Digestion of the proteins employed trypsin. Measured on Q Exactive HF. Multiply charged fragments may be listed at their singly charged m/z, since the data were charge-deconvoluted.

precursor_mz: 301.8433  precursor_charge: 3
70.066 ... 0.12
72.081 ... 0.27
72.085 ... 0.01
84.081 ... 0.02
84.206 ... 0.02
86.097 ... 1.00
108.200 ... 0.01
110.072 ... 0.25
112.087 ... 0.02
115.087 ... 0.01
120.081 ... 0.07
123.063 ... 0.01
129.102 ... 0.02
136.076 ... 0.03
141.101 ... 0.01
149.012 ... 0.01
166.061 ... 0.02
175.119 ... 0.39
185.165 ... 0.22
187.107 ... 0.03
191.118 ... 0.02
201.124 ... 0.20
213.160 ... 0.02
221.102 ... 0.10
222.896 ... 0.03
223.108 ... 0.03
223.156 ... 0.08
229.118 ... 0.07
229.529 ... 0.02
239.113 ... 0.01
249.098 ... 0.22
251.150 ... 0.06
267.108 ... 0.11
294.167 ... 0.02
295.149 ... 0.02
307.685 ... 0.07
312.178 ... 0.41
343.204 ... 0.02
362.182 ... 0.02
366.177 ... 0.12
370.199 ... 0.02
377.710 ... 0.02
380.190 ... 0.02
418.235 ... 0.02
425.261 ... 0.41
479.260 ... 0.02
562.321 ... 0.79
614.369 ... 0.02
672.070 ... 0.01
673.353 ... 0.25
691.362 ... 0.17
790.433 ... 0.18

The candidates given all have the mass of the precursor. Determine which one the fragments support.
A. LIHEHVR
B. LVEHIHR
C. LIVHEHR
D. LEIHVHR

Option B: LVEHIHR. Matched b and y ions stand at 2 for A, 8 for B, 3 for C and 3 for D.

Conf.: near certain
Annotation: {"y1+": 175.119, "y2+": 312.178, "y3+": 425.261, "y4+": 562.321, "y5+": 691.362, "y6+": 790.433, "b2+": 213.160, "b4+": 479.260, "y2-H2O+": 294.167, "y2-NH3+": 295.149, "y5-H2O+": 673.353, "a2+": 185.165, "internal VE-CO": 201.124, "internal HI-CO": 223.156, "internal VE": 229.118, "internal EH-CO": 239.113, "internal EH-H2O": 249.098, "internal HI": 251.150, "internal EH": 267.108, "internal EHI-H2O": 362.182, "internal VEH": 366.177, "internal EHI": 380.190, "immonium V": 72.081, "immonium L/I": 86.097, "immonium H": 110.072, "immonium R-NH3": 112.087}